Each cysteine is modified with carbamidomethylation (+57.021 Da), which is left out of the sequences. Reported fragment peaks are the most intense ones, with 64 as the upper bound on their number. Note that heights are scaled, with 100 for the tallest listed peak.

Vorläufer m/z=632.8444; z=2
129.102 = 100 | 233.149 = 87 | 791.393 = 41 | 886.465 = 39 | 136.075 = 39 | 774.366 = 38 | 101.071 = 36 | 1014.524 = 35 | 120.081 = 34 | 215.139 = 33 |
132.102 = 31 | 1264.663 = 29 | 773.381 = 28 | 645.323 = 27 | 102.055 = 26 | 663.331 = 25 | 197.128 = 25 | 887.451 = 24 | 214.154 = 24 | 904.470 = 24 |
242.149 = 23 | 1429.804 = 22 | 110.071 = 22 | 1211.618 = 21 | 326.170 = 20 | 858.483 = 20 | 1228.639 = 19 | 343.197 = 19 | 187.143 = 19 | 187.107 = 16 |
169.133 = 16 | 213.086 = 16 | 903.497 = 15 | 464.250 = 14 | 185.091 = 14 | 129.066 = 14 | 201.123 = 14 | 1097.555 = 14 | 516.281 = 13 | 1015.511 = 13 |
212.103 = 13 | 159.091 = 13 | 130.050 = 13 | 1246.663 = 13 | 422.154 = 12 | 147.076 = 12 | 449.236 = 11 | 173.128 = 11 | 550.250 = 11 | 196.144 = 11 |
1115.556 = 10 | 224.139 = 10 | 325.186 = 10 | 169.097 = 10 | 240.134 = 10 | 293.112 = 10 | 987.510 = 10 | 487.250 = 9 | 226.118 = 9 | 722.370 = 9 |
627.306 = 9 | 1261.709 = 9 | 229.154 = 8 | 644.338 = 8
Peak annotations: y1 at 132.102, y2 at 233.149, b2 at 242.149, b6 at 791.393, b7 at 904.470, y2-H2O at 215.139, y3-H2O at 343.197, b2-H2O at 224.139, b4-NH3 at 516.281, b5-H2O at 644.338, b5-NH3 at 645.323, b6-H2O at 773.381, b6-NH3 at 774.366, b7-H2O at 886.465, b7-NH3 at 887.451, b8-H2O at 1014.524, b8-NH3 at 1015.511, b9-H2O at 1115.556, a1 at 101.071, a2 at 214.154, int(YE) at 293.112, int(YEE) at 422.154, int(KYEE) at 550.250, immonium E at 102.055, immonium Y at 136.075
Candidate: QIKYEELQTL - 99%
Modifications: none
Calculated monoisotopic mass: 1263.6711 Da
Precursor mass error: +2.5 ppm
Bonds covered: 5 of 9
Source protein: Keratin, type II cytoskeletal 8 (Krt8, P11679)
Protein positions: 289-298

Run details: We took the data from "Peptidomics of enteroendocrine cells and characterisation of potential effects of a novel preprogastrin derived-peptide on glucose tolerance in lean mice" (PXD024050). The specimen is from Mus musculus. A protease was not used on the sample before the peptides were measured. What were the spectra measured on? Q Exactive.